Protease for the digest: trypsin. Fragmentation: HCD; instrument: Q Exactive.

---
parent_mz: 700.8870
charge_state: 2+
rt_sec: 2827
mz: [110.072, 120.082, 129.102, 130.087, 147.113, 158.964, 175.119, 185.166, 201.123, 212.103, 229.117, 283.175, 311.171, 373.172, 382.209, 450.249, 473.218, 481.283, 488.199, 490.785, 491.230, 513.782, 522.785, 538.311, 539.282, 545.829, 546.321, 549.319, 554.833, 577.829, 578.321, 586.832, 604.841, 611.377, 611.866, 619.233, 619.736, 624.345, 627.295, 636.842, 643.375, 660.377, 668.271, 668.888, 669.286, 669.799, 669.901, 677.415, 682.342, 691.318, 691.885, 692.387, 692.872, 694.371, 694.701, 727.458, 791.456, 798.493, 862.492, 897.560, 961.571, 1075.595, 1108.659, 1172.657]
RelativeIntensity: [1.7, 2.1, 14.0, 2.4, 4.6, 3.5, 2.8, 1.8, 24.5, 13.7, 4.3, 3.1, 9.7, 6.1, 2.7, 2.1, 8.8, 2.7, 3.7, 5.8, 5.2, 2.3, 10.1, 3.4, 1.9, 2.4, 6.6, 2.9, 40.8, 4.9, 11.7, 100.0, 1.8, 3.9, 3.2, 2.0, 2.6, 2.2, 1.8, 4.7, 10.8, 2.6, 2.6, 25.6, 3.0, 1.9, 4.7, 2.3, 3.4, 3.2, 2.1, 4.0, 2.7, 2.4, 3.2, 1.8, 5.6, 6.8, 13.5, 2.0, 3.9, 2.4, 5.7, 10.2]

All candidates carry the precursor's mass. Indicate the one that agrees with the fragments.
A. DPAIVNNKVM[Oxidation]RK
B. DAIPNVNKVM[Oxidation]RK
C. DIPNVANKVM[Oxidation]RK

The answer is C.

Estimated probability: 99%
Fragment assignments: 129.102 (y1-H2O) | 130.087 (y1-NH3) | 147.113 (y1) | 201.123 (a2) | 212.103 (int PN) | 229.117 (b2) | 311.171 (int PNV) | 382.209 (int PNVA) | 450.249 (y3) | 481.283 (y8^2) | 538.311 (y9^2) | 539.282 (b5) | 549.319 (y4) | 554.833 (y10-CH4SO^2) | 578.321 (y10-NH3^2) | 586.832 (y10^2) | 611.377 (y11-CH4SO^2) | 624.345 (int PNVANK) | 643.375 (y11^2) | 668.888 (precursor-CH4SO^2) | 677.415 (y5) | 691.885 (precursor-H2O^2) | 727.458 (y6-CH4SO) | 791.456 (y6) | 798.493 (y7-CH4SO) | 862.492 (y7) | 897.560 (y8-CH4SO) | 961.571 (y8) | 1075.595 (y9) | 1108.659 (y10-CH4SO) | 1172.657 (y10)